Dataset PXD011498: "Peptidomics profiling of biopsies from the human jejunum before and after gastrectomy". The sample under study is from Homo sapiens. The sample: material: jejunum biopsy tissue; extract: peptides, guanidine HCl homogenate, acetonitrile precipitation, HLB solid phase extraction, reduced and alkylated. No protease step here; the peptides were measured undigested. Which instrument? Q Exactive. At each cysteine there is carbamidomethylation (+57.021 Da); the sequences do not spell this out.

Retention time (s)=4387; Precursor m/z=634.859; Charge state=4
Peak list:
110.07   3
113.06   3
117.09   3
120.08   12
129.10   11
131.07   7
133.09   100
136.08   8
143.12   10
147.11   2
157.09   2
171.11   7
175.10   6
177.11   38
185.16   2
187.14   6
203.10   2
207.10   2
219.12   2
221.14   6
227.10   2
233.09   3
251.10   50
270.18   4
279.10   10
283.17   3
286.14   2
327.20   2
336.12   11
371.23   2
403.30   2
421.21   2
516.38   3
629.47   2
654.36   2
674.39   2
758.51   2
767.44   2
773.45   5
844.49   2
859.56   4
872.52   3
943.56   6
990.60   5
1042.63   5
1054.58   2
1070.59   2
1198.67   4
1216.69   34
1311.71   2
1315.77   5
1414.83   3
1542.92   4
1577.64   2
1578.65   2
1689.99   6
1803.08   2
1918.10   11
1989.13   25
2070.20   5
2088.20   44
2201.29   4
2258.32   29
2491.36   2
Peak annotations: 147.11 y1 +K, 403.30 y3 +KK, 516.38 y4 +L, 629.47 y5 +I, 758.51 y6 +E, 859.56 y7 +T, 990.60 y8 +M, 1216.69 y10 +PE, 1315.77 y11 +V, 1414.83 y12 +V, 1542.92 y13 +K, 1689.99 y14 +F, 1803.08 y15 +L, 1918.10 y16 +D, 1989.13 y17 +A, 2088.20 y18 +V, 2201.29 y19 +I, 2258.32 y20 +G, 279.10 b2 +DY, 336.12 b3 +G, 129.10 y1-H2O, 1198.67 y10-H2O, 2070.20 y18-H2O, 251.10 a2, 143.12 internal-GI-CO, 171.11 internal-GI, 227.10 internal-PE, 270.18 internal-GIV, 286.14 internal-VAD, 120.08 immonium F, 136.08 immonium Y
Candidates, best first:
1) DYGIVADLFKVVPEMTEILKKK | confident, 99%
Calculated monoisotopic mass: 2535.4022 Da
Explained intensity: 58%
Backbone bonds with an ion: 18 of 21
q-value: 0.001
Protein: Electron transfer flavoprotein subunit alpha, mitochondrial (ETFA, P13804)
Species: Homo sapiens
Neutral mass: 2535.407 Da